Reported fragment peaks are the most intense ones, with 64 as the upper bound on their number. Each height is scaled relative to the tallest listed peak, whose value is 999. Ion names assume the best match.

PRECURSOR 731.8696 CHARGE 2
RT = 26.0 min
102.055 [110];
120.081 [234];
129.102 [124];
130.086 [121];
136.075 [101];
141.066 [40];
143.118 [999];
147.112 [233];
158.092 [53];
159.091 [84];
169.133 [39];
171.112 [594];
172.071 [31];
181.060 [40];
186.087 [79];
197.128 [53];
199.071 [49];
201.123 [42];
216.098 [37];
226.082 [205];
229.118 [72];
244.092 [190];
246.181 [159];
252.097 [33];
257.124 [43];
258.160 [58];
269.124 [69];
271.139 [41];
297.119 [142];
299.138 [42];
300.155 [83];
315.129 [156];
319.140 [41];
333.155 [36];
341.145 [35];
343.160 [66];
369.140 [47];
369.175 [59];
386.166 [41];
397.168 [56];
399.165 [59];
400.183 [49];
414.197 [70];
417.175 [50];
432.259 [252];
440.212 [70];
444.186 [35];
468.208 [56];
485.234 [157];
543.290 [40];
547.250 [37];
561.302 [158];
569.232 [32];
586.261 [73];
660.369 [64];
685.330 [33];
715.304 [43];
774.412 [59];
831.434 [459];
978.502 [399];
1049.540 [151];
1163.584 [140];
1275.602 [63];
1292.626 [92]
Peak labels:
y1	147.112
y2	246.181
y3	432.259
y4	561.302
y5	660.369
y6	774.412
y7	831.434
y8	978.502
y9	1049.540
y10	1163.584
y11	1292.626
b2	171.112
b3	300.155
b4	414.197
b5	485.234
y1-H2O	129.102
y1-NH3	130.086
y4-H2O	543.290
y11-NH3	1275.602
b4-NH3	397.168
b5-NH3	468.208
a2	143.118
int. NA-CO	158.092
int. GN	172.071
int. NA	186.087
int. VE-CO	201.123
int. EN-CO	216.098
int. EN-H2O	226.082
int. VE	229.118
int. EN	244.092
int. GNV	271.139
int. ENA-H2O	297.119
int. ENA	315.129
int. FGN	319.140
int. NAF	333.155
int. VEN	343.160
int. GNVE	400.183
Imm-E	102.055
Imm-F	120.081
Imm-W	159.091
Likeliest peptide: AVENAFGNVEWVK
Probability: 99%
Precursor mass error: -0.4 ppm
Share of listed intensity explained: 84%
Order not fixed by the main ion series: A1-V2

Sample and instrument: The sample: organism: SEM1b microbial consortium (Ruminiclostridium thermocellum, Coprothermobacter proteolyticus, Methanothermobacter thermautotrophicus and others); material: cells from culture; medium: spruce cellulose medium; time: 18 h. Peptides were produced with trypsin as the protease. MS2 spectra: HCD, acquired on Q Exactive.